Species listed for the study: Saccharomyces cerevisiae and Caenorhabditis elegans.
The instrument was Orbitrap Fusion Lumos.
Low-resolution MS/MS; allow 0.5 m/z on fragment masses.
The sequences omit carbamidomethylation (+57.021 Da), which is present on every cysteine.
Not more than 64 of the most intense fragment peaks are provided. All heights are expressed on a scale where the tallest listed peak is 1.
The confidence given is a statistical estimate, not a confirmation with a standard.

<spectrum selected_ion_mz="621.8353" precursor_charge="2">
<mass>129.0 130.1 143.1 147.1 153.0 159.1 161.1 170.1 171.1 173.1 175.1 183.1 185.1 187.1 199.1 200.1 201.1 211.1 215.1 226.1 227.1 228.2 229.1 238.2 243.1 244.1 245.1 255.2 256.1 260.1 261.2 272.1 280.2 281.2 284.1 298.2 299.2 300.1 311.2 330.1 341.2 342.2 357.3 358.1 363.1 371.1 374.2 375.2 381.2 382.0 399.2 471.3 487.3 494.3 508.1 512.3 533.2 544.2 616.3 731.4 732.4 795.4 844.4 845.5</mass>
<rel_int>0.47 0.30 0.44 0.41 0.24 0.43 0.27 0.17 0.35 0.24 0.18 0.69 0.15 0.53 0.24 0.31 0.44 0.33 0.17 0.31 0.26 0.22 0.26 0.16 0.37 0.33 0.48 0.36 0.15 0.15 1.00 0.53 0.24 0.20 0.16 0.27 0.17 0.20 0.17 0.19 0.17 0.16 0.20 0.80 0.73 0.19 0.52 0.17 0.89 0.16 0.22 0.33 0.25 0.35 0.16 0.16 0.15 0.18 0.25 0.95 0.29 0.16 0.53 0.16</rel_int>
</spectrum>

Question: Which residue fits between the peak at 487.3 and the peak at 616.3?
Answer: The spacing comes out at 129.0. That corresponds to glutamate (E), residue mass 129.0.

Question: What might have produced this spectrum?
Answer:
  [Ammonia-loss]-QVSTLDELLNK (0.99)

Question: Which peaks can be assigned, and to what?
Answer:
y1: 147.1
y2: 261.2
y3: 374.2
y4: 487.3
y5: 616.3
y6: 731.4
y7: 844.4
b2: 211.1
b3: 298.2
b4: 399.2
b5: 512.3
b3-18: 280.2
b4-18: 381.2
b5-18: 494.3
a2: 183.1
a4: 371.1
y3-17 or y6-18(2+): 357.3
y3 13C: 375.2
b4-18 13C: 382.0
y6 13C: 732.4
y7 13C: 845.5

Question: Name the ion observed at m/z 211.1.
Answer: The ion b2 accounts for m/z 211.1: the first 2 residues (QV), charge 1+.

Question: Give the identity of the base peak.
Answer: m/z 261.2 is identified as y2, representing the last 2 residues (NK), charge 1+.

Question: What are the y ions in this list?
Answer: y1, y2, y3, y4, y5, y6 and y7.

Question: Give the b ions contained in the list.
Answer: b2, b3, b4 and b5.